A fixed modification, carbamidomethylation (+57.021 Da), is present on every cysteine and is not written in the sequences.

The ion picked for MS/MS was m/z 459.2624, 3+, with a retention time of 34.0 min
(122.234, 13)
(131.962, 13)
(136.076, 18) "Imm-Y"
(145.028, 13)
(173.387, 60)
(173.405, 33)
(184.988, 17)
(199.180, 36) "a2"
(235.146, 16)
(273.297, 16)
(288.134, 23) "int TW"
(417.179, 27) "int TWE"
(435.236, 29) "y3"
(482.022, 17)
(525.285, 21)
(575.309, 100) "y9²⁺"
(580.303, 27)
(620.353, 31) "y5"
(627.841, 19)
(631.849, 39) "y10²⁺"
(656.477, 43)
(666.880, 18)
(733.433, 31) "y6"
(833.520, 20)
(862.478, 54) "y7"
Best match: LLTWEIGKPYR
Chance of being right: 99%
Modified residues: none | Molecular formula: C66H102N16O16 | Intensity explained: 53% | Backbone bonds with an ion: 6 of 10 | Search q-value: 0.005 | Protein's organism: Ferrimicrobium acidiphilum | Neutral mass: 1374.765 Da | Termini: one end was not made by the enzyme | Order not fixed by the main ion series: T3-W4, G7-K8, P9-R11

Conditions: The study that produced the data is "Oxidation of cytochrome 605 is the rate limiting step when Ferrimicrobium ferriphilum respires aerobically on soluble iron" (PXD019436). The specimen is from Ferrimicrobium acidiphilum DSM 19497. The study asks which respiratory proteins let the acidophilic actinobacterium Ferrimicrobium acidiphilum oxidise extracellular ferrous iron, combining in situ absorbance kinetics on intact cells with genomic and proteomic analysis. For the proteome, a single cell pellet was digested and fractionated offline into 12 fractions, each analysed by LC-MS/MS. Recorded for this sample: run type: fraction series; strain: DSM 19497; material: cells; fraction: basic reverse phase fraction 04. Cleaved with trypsin. MS instrument: Orbitrap Fusion | fragmentation: HCD.